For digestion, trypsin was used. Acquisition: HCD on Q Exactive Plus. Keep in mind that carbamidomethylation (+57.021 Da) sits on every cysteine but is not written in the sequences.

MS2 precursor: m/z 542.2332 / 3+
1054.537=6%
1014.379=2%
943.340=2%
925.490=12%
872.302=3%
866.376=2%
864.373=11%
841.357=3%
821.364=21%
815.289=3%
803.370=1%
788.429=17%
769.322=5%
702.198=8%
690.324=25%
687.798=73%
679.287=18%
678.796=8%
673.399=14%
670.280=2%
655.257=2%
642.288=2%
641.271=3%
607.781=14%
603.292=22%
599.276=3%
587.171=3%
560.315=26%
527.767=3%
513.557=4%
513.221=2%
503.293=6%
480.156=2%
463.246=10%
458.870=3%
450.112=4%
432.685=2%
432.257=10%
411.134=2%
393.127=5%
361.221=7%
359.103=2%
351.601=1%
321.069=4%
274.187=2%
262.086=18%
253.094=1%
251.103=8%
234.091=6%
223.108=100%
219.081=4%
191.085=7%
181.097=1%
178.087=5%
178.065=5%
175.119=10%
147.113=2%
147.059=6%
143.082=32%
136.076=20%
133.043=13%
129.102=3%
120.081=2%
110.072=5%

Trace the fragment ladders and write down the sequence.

Precursor record: m/z 542.2332 | charge 3+ | neutral mass 1623.678 Da.

y series, read from the C-terminus, beginning at water plus a proton (19.018):
y1 175.119: +156.101 = R
y2 274.187: +99.068 = V
y3 361.221: +87.034 = S
y4 432.257: +71.036 = A
y5 503.293: +71.036 = A
y6 560.315: +57.022 = G
y7 673.399: +113.084 = L/I
y8 788.429: +115.030 = D
y9 925.490: +137.061 = H
y10 1054.537: +129.047 = E
From the last y ion to the whole peptide (MH+): 570.15 = a gap (residues unknown)

With a proton (1.007) as the starting point, the b ladder from the N-terminus reads:
b2 251.103: +250.096 = perhaps S + Y (order unknown)
b3 411.134: +160.031 = C(+57.02)

The complement of y 1054.537 lies 160.02 from b 411.134: C(+57.02)

Combined: {250.096}CCEHDLGAASVR. These steps give only the mass of each gap. L stands for leucine or isoleucine, which have the same mass.

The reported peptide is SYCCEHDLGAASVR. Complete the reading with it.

250.096 = SY (calculated 250.095)
Whole peptide: calculated 1623.677 Da, measured 1623.678.

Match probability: 99%
Annotation: 175.119 [y1 +R]; 274.187 [y2 +V]; 361.221 [y3 +S]; 432.257 [y4 +A]; 503.293 [y5 +A]; 560.315 [y6 +G]; 673.399 [y7 +L]; 788.429 [y8 +D]; 925.490 [y9 +H]; 463.246 [y9++]; 1054.537 [y10 +E]; 527.767 [y10++]; 607.781 [y11++ +C]; 687.798 [y12++ +C]; 458.870 [y12+++]; 513.221 [y13+++ +Y]; 251.103 [b2 +SY]; 411.134 [b3 +C]; 678.796 [y12-H2O++]; 679.287 [y12-NH3++]; 393.127 [b3-H2O]; 223.108 [a2]; 143.082 [int(AA)]; 253.094 [int(HD)]; 321.069 [int(CC)]; 450.112 [int(CCE)]; 587.171 [int(CCEH)]; 110.072 [Imm-H]; 133.043 [Imm-C(cam)]; 136.076 [Imm-Y]; 513.557 [y13+++ iso1]